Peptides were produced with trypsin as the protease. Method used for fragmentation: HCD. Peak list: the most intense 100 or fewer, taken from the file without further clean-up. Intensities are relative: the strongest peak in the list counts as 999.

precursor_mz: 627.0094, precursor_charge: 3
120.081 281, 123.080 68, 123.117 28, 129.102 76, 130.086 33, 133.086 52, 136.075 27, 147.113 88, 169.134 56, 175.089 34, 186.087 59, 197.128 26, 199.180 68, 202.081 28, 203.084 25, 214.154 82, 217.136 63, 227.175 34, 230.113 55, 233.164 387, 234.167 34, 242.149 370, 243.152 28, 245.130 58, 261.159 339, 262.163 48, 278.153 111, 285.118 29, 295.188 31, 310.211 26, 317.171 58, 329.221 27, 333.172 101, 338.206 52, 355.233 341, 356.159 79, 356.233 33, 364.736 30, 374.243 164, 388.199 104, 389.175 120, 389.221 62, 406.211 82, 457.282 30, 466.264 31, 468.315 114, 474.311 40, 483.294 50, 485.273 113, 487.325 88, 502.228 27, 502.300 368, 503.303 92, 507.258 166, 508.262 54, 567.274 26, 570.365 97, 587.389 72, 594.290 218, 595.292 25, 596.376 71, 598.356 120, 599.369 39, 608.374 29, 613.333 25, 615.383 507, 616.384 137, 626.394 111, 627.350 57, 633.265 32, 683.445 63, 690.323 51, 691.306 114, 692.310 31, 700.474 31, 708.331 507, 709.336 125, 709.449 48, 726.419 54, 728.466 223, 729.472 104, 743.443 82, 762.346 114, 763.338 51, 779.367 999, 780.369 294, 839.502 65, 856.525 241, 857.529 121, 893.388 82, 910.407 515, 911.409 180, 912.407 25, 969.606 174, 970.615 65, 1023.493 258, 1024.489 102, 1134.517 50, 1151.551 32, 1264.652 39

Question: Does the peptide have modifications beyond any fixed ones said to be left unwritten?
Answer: No reportable modification.

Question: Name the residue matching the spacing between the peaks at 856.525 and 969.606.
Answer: That is a gap of 113.081, so it matches leucine or isoleucine (L/I) (residue mass 113.084).

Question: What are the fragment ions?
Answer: y7 at 779.367, y8 at 910.407, b5 at 615.383, y6 at 708.331, a2 at 233.164, internal-IQ at 242.149, b4 at 502.300, internal-LIQ at 355.233, b2 at 261.159, y7 isotope at 780.369, imm(F) at 120.081, y9 at 1023.493, b7 at 856.525, b6 at 728.466, y5 at 594.290, y8 isotope at 911.409, b8 at 969.606, y4 at 507.258, b3 at 374.243, b5 isotope at 616.384, y6 isotope at 709.336, b7 isotope at 857.529, b5-NH3 at 598.356, internal-LIQI at 468.315, y7-NH3 at 762.346, y6-NH3 at 691.306, b4-NH3 at 485.273, y2 at 278.153, b6 isotope at 729.472, y3-H2O at 388.199, y9 isotope at 1024.489, b4 isotope at 503.303, y1 at 147.113, internal-IQ-CO at 214.154, y8-NH3 at 893.388, y3 at 406.211, y1-H2O at 129.102, a5 at 587.389, internal-LI-CO at 199.180, b7-NH3 at 839.502, b8 isotope at 970.615, internal-AN at 186.087, y4-H2O++ at 245.130, internal-TQ at 230.113, y4 isotope at 508.262, y6-H2O at 690.323, internal-QILQ at 483.294, y10-NH3 at 1134.517, b2 isotope at 262.163, internal-MA-CO at 175.089, a2 isotope at 234.167, internal-LI at 227.175, internal-LIQ isotope at 356.233, y1-NH3 at 130.086, y10 at 1151.551, a6 at 700.474, y6-NH3 isotope at 692.310, internal-NS at 202.081, internal-IQ isotope at 243.152, y10-H2O++ at 567.274, y8 2nd isotope at 912.407, y5 isotope at 595.292, internal-MA at 203.084

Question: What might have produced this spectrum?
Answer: FLIQILQLMANSTQMK
Posterior probability: 0.99
Also possible: none in contention